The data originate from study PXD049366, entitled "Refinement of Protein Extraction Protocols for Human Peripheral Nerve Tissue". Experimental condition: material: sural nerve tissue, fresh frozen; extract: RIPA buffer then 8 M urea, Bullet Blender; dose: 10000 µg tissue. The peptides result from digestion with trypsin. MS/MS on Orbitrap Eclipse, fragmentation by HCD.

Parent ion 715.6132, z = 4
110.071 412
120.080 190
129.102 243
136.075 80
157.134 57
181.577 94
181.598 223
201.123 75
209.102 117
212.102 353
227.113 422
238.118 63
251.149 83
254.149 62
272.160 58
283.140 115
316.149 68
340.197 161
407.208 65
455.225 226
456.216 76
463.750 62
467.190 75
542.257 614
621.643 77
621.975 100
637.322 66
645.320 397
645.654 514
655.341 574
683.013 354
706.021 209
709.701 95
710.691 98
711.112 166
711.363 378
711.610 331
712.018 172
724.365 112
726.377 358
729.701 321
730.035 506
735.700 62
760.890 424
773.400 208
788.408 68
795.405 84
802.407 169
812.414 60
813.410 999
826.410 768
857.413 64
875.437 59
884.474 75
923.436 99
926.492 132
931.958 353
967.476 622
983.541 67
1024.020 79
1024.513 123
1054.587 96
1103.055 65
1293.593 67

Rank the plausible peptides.
KVADALTNAVAHVDDMPNALSALSDLHA
Est. probability: 0.99

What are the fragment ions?
y2	227.113
y3	340.197
y4	455.225
y5	542.257
y6	655.341
y7	726.377
y8	813.410
y8^2	407.208
y9	926.492
y9^2	463.750
b9	884.474
b10	983.541
b11	1054.587
b15^2	760.890
b16^2	826.410
b18^2	931.958
b18^3	621.643
b19^2	967.476
b19^3	645.320
b20^2	1024.020
b20^3	683.013
b21^3	712.018
b22^2	1103.055
b22^3	735.700
b23^3	773.400
b24^3	802.407
y2-H2O	209.102
y8-H2O	795.405
b18-NH3^2	923.436
precursor-H2O^4	711.112
precursor-NH3^4	711.363
int. LS	201.123
int. PN	212.102
int. LH	251.149
int. ALS-H2O	254.149
int. ALS	272.160
int. PNA	283.140
int. LSD	316.149
int. HVDD	467.190
imm H	110.071
b18^3 isotope	621.975
b19^3 isotope	645.654
precursor-NH3^4 isotope	711.610
b20^2 isotope	1024.513

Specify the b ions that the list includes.
b9, b10, b11, b15, b16, b18, b19, b20, b21, b22, b23 and b24.

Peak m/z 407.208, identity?
The m/z 407.208 peak is y8^2, meaning the last 8 residues (SALSDLHA), charge 2+.